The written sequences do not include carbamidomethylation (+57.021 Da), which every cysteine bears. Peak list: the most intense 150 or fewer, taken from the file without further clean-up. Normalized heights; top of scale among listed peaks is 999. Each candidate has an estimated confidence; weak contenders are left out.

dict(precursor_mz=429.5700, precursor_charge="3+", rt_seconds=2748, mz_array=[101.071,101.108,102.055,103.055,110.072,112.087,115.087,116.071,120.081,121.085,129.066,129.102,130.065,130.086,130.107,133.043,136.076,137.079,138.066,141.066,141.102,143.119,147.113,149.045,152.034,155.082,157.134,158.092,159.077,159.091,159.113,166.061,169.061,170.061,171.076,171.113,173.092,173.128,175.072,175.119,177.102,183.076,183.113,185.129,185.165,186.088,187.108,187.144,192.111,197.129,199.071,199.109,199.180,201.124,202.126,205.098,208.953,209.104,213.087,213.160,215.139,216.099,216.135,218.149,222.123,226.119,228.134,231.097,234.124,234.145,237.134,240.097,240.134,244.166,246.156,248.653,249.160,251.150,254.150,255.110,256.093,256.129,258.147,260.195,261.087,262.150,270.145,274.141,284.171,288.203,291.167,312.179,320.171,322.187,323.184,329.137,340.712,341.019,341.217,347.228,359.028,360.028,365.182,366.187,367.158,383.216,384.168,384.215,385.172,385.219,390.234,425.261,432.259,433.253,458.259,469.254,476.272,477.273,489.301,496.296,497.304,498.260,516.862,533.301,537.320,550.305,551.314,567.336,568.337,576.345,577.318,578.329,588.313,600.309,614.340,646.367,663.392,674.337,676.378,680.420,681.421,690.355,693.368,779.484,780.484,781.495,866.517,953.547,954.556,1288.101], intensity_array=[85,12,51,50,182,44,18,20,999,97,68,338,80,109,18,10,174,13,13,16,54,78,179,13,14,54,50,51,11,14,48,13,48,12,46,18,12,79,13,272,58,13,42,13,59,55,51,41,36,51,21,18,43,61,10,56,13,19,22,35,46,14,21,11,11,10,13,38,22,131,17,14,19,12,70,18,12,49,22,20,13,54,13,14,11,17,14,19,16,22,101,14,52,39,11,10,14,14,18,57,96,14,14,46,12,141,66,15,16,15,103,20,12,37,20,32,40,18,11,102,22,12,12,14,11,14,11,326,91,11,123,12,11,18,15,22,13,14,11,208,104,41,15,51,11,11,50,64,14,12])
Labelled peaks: {"175.119": "y1", "246.156": "y2", "383.216": "y3", "192.111": "y3^2+", "496.296": "y4", "248.653": "y4^2+", "567.336": "y5", "284.171": "y5^2+", "680.420": "y6", "340.712": "y6^2+", "779.484": "y7", "866.517": "y8", "953.547": "y9", "205.098": "b2", "158.092": "y1-17", "366.187": "y3-17", "550.305": "y5-17", "663.392": "y6-17", "177.102": "a2", "157.134": "internal-LA-28", "159.113": "internal-SV-28", "175.072": "internal-SS", "185.129": "internal-LA", "185.165": "internal-VL-28", "186.088": "internal-GQ", "187.108": "internal-SV", "209.104": "internal-HA", "213.160": "internal-VL", "216.099": "internal-QS", "251.150": "internal-IH", "256.129": "internal-SSV-18", "274.141": "internal-SSV", "322.187": "internal-AIH", "101.071": "imm Q", "110.072": "imm H", "112.087": "imm R-17", "120.081": "imm F", "121.085": "imm F 13C", "341.217": "y6^2+ 13C", "497.304": "y4 13C", "568.337": "y5 13C", "681.421": "y6 13C", "780.484": "y7 13C", "954.556": "y9 13C"}
Matches:
- FGQSSVLAIHAR with an M+1 precursor (confidence 80%)
- FGQ[+0.9840]SSVLAIHAR (confidence 5%)
The extra dalton could be deamidation or an isotope peak.
Protein's organism: Homo sapiens; Measured neutral mass: 1285.688 Da (M+1 peak)

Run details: The origin of the sample is Homo sapiens. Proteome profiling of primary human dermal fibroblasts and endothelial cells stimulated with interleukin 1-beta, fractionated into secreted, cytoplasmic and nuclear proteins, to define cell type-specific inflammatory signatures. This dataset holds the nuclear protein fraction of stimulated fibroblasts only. Sample details: material: fibroblast cells; treatment: interleukin 1-beta; extract: nuclear protein fraction; method: data-dependent LC-MS/MS, Q Exactive, label-free. Proteins were cut into peptides with trypsin. The peptide ions were fragmented by HCD.